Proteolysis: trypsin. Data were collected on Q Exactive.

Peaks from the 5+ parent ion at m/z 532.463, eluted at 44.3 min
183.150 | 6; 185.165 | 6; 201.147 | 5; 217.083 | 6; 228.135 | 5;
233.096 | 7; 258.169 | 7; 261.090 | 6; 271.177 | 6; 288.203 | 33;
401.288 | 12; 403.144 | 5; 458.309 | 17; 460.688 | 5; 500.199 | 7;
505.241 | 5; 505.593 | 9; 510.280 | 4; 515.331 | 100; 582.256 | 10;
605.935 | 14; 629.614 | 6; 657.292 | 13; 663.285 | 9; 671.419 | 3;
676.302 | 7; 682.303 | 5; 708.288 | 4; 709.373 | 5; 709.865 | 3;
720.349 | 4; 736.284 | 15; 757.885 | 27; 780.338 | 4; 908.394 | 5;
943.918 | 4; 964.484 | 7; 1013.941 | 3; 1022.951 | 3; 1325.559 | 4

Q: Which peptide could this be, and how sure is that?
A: MESHNHPSYIEPHQGAATGVGGILR (confidence 99%)

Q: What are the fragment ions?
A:
- y(2), 288.203
- y(3), 401.288
- y(3)++, 201.147
- y(4), 458.309
- y(5), 515.331
- y(5)++, 258.169
- y(7), 671.419
- b(2), 261.090
- b(6), 736.284
- b(8)++, 460.688
- b(11), 1325.559
- b(11)++, 663.285
- b(13)++, 780.338
- b(15)+++, 582.256
- b(16)++, 908.394
- b(16)+++, 605.935
- b(17)++, 943.918
- b(17)+++, 629.614
- b(19)++, 1022.951
- b(19)+++, 682.303
- y(2)-NH3, 271.177
- b(19)-H2O++, 1013.941
- a(2), 233.096
- a(6), 708.288
- internal ES, 217.083
- internal GGI, 228.135

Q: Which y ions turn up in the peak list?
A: y2, y3, y4, y5 and y7.

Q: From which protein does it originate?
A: Phosphoribosylformylglycinamidine synthase subunit PurL (purL, A1B943), residues 90 to 114.

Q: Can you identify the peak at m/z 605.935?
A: The annotation at m/z 605.935 is b(16)+++, which stands for the first 16 residues (MESHNHPSYIEPHQGA), charge 3+.

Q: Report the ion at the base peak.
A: m/z: 515.331 | Ion: y(5) | Description: the last 5 residues (GGILR), charge 1+